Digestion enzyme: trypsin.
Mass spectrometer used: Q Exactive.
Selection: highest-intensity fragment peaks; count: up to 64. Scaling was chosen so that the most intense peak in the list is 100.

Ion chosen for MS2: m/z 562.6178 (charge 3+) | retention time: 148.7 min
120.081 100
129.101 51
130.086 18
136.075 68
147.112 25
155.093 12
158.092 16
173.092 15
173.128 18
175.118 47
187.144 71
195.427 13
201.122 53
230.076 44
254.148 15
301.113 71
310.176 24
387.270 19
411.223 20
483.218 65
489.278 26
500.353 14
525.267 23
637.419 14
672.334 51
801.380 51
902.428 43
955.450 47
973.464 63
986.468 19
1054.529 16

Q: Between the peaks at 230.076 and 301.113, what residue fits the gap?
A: gap=71.037; residue=alanine (A); residue mass=71.037

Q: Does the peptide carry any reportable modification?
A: No modifications to list.

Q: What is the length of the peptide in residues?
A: 15 residues.

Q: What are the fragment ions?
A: 120.081 is immonium F, 129.101 is y1-H2O, 130.086 is y1-NH3, 136.075 is immonium Y, 147.112 is y1, 173.092 is internal AT, 173.128 is internal LS-CO, 201.122 is internal LS, 230.076 is b2, 301.113 is b3, 310.176 is y2, 411.223 is y3, 483.218 is b5-H2O, 525.267 is y4, 672.334 is y5, 801.380 is y6, 902.428 is y7, 955.450 is y8-H2O, 973.464 is y8, 1054.529 is y9-H2O

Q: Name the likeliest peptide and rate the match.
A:
- NDALSLVATEFNTYK - 0.99

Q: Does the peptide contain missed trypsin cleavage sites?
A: Zero.

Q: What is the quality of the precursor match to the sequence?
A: +0.4 ppm, based on a calculated m/z of 562.6175.

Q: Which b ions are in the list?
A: b2 and b3.